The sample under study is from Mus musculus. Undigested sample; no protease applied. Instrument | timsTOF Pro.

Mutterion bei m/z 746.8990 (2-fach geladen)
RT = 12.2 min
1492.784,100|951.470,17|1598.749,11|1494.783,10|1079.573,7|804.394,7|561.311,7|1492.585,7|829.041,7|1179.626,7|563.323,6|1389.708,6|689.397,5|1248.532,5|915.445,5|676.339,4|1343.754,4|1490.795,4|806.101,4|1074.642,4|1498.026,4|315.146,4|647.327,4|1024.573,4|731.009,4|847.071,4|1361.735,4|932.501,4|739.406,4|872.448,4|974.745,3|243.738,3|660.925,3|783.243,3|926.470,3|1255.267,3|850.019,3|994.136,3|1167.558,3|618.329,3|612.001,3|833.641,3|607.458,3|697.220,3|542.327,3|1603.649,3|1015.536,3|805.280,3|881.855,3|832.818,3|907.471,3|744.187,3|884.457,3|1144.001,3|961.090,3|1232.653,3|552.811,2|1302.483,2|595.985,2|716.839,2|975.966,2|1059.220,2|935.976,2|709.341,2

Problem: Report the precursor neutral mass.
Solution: Computed: 1491.783 Da. Method: (m/z − 1.00728) × 2.

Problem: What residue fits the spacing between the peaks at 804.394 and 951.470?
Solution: Delta = 147.076; match: phenylalanine (F) (residue mass 147.068).

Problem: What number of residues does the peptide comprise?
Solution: Number of residues: 14.

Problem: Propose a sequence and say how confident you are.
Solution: AKDVKFGADARALM (confidence 0.99)

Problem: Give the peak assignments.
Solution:
1492.78,precursor
951.47,y9
1079.57,y10
804.39,y8
561.31,y5
689.40,b6
915.45,b9-NH3
676.34,y6
1343.75,b13
647.33,y12^2
932.50,b9
542.33,b5

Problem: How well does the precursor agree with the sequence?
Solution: Taking 746.9007 as the calculated m/z, the error equals -2.2 ppm.